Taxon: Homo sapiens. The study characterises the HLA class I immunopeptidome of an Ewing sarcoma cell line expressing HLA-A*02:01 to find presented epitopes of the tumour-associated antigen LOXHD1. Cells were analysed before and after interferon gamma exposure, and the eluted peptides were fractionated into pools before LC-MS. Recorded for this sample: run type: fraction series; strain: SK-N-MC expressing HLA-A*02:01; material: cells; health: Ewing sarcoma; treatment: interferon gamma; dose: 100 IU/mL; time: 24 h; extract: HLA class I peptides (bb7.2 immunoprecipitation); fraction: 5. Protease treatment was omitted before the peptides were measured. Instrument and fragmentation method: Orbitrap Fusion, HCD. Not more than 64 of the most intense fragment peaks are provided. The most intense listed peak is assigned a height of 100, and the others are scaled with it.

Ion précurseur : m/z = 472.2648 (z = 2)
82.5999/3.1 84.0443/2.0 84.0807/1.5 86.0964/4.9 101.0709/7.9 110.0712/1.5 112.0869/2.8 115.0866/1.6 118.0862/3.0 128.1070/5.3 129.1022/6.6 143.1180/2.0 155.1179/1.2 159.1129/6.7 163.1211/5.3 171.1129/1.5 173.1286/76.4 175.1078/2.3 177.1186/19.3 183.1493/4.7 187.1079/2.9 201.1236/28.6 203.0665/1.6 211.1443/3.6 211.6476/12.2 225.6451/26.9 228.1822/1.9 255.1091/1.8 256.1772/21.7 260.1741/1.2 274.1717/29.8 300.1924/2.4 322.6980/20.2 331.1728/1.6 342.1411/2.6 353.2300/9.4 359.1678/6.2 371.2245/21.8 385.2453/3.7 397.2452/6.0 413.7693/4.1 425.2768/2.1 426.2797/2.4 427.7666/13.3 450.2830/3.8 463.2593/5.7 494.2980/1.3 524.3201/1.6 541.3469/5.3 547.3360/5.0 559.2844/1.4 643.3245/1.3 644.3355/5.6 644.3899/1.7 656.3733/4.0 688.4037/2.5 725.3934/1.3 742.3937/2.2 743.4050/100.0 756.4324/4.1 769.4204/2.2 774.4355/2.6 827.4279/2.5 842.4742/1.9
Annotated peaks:
* 118.0862 = y1 +V
* 175.1078 = y2 +G
* 385.2453 = y4 +PL
* 541.3469 = y5 +R
* 656.3733 = y6 +D
* 743.4050 = y7 +S
* 842.4742 = y8 +V
* 201.1236 = b2 +TV
* 559.2844 = b5 +SDR
* 769.4204 = b7 +PL
* 524.3201 = y5-NH3
* 725.3934 = y7-H2O
* 173.1286 = a2
* 463.2593 = precursor-H2O^2
* 143.1180 = internal LG-CO
* 159.1129 = internal VS-CO
* 171.1129 = internal LG
* 183.1493 = internal PL-CO
* 187.1079 = internal VS
* 203.0665 = internal SD
* 211.1443 = internal PL
* 359.1678 = internal SDR
* 86.0964 = imm L/I
* 112.0869 = imm R-NH3
Leading candidate: TVSDRPLGV (secure)
Modifications: none
Precursor error: +1.7 ppm
Share of listed intensity explained: 50%
Cleavages seen: 7 of 8
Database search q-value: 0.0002
From protein: Cyclic AMP-dependent transcription factor ATF-3 (ATF3, P18847)
Residues: 66-74
Observed mass: 942.515 Da
Order not fixed by the main ion series: P6-L7
Further peaks fit a co-eluting peptide: RVPPPPPIA (2+), giving b2 256.1772, y3 300.1924, b3 353.2300, y4 397.2452, b4 450.2830, y5 494.2980, b5 547.3360, b6 644.3899, y7 688.4037